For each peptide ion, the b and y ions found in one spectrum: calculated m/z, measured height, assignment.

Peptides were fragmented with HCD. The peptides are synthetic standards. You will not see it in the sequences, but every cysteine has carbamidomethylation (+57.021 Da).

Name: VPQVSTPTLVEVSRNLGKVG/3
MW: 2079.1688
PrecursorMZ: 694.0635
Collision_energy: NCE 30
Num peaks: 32
175.11 264 y2
197.13 529 b2
294.18 29 y6++
303.20 118 y3
325.19 793 b3
360.22 176 y4
424.26 264 b4
465.28 88 y9++
511.29 59 b5
529.80 88 y10++
579.34 59 y11++
612.34 88 b6
635.88 29 y12++
686.40 59 y13++
734.93 852 y14++
785.45 264 y15++
804.44 59 b15++
810.44 147 b8
828.97 940 y16++
830.48 294 y8
860.98 88 b16++
878.50 999 y17++
889.49 88 b17++
923.52 147 b9
929.55 147 y9
942.53 470 y18++
953.54 118 b18++
991.06 118 y19++
1058.60 323 y10
1151.63 88 b11
1157.66 147 y11
1468.85 88 y14

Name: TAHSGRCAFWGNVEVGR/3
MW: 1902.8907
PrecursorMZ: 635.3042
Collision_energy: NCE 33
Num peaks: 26
173.09 80 b2
175.12 110 y1
232.14 60 y2
310.15 170 b3
331.21 220 y3
385.67 50 b7++
397.18 20 b4
421.19 190 b8++
454.20 10 b5
460.25 250 y4
494.72 100 b9++
559.32 130 y5
587.76 90 b10++
616.27 100 b11++
730.38 679 y7
754.36 260 y13++
797.88 999 y14++
841.37 80 b8
865.40 20 b16++
866.41 400 y15++
901.93 20 y16++
916.46 330 y8
988.44 140 b9
1063.53 60 y9
1134.57 20 y10
1294.60 20 y11

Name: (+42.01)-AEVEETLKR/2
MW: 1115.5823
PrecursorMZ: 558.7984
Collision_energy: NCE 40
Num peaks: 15
175.12 909 y1
243.10 769 b2
259.18 30 y4++
303.21 170 y2
323.70 30 y5++
342.17 150 b3
388.22 70 y6++
416.30 150 y3
437.75 60 y7++
471.21 20 b4
517.35 450 y4
646.39 599 y5
775.43 999 y6
874.50 340 y7
1003.54 50 y8

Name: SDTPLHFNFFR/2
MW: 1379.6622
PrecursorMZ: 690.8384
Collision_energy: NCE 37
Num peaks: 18
175.12 190 y1
203.07 330 b2
304.11 100 b3
322.19 70 y2
401.17 30 b4
434.22 749 y6++
469.26 80 y3
490.76 70 y7++
514.25 10 b5
539.29 120 y8++
583.30 350 y4
589.81 30 y9++
651.31 10 b6
730.37 999 y5
867.43 809 y6
980.51 350 y7
1077.56 549 y8
1178.61 20 y9

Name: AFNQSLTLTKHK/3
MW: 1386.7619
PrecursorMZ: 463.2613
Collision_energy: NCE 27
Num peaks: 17
147.11 50 y1
219.11 190 b2
284.17 90 y2
313.70 10 y5++
333.16 20 b3
364.23 30 y6++
412.27 30 y3
420.77 10 y7++
464.28 100 y8++
513.31 70 y4
528.31 120 y9++
585.34 999 y10++
626.40 70 y5
658.87 210 y11++
727.45 130 y6
840.53 70 y7
927.56 170 y8

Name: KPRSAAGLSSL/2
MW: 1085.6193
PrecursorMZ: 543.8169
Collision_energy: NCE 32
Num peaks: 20
132.10 370 y1
219.13 999 y2
226.15 20 b2
306.17 240 y3
334.70 80 b7++
391.24 679 b8++
419.25 10 y4
434.75 779 b9++
476.27 20 y5
478.27 509 b10++
479.77 10 y10++
540.33 70 b5
547.31 10 y6
611.36 180 b6
668.38 360 b7
781.47 969 b8
861.48 50 y9
868.50 410 b9
955.53 140 b10
958.53 300 y10

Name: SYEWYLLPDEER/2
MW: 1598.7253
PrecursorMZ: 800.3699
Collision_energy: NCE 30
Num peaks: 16
175.12 80 y1
251.10 360 b2
304.16 90 y2
380.15 300 b3
433.20 140 y3
548.23 80 y4
566.22 130 b4
645.28 999 y5
729.29 80 b5
758.37 599 y6
842.37 50 b6
871.45 629 y7
955.46 20 b7
1034.52 569 y8
1220.59 230 y9
1349.64 70 y10

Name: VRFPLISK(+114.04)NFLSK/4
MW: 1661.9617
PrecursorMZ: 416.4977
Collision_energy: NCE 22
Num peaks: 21
147.11 110 y1
202.13 40 b3++
234.14 260 y2
247.65 30 y4++
250.65 250 b4++
256.18 50 b2
307.19 70 b5++
347.23 180 y3
363.74 30 b6++
403.25 739 b3
425.74 70 y6++
469.26 919 y7++
494.30 90 y4
500.30 110 b4
525.80 999 y8++
582.34 50 y9++
608.34 150 y5
613.38 839 b5
726.47 70 b6
850.48 50 y6
937.51 150 y7

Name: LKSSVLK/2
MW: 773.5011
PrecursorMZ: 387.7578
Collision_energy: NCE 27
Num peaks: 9
147.11 200 y1
242.19 140 b2
260.20 120 y2
331.22 220 y6++
446.30 40 y4
515.32 110 b5
533.33 999 y5
628.40 20 b6
661.42 370 y6

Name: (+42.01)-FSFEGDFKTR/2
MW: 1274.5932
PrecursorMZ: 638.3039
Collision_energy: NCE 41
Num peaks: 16
175.12 360 y1
276.17 380 y2
277.12 410 b2
333.68 10 y5++
362.19 50 y6++
404.26 150 y3
424.19 10 b3
426.71 50 y7++
500.25 40 y8++
543.76 10 y9++
551.33 999 y4
666.36 130 y5
723.38 819 y6
852.42 679 y7
999.49 200 y8
1086.52 240 y9